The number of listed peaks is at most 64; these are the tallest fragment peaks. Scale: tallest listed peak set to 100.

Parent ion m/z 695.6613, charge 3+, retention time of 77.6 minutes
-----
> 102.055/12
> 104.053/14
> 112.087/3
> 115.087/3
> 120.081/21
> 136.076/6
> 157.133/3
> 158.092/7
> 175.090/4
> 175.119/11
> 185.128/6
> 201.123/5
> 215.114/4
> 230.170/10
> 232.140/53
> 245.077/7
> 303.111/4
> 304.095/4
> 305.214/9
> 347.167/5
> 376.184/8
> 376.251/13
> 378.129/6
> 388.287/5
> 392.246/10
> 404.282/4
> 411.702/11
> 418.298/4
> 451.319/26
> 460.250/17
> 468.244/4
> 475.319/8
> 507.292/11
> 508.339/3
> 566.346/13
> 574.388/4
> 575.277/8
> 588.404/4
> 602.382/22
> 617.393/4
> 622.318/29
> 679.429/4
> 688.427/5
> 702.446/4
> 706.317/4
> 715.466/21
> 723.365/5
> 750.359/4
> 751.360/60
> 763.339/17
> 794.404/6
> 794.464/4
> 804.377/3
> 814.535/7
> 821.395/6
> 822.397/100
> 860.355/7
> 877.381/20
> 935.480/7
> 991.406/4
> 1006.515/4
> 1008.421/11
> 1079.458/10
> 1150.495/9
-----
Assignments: 175.12 = y1 +R | 232.14 = y2 +G | 347.17 = y3 +D | 460.25 = y4 +L | 575.28 = y5 +D | 706.32 = y6 +M | 763.34 = y7 +G | 877.38 = y8 +N | 1008.42 = y9 +M | 1079.46 = y10 +A | 1150.50 = y11 +A | 376.25 = b1 +(+304.21)-A | 507.29 = b2 +M | 622.32 = b3 +D | 751.36 = b4 +E | 822.40 = b5 +A | 935.48 = b6 +I | 1006.52 = b7 +A | 158.09 = y1-17 | 215.11 = y2-17 | 860.36 = y8-17 | 723.37 = a4 | 794.40 = a5 | 157.13 = internal AI-28 | 185.13 = internal AI | 245.08 = internal DE | 303.11 = internal MNG | 304.10 = internal GMD | 102.06 = imm E | 104.05 = imm M | 112.09 = imm R-17 | 305.21 = whole tag
Putative peptide: (+304.21)-AMDEAIAAMNGMDLDGR
Estimated confidence: confident
Other possibilities: none in contention
PTMs: a TMTpro tag on the N-terminus
Monoisotopic mass: 2083.9661 Da
Error: -1.9 ppm
Cleavages seen: 16 of 16
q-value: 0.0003

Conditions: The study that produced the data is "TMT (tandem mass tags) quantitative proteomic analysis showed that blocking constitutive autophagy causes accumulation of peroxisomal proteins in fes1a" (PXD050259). Source organism: Arabidopsis thaliana. Recorded for this sample: material: seedlings; medium: MS solid medium. The enzyme used for digestion was trypsin. Setup: Q Exactive HF, HCD.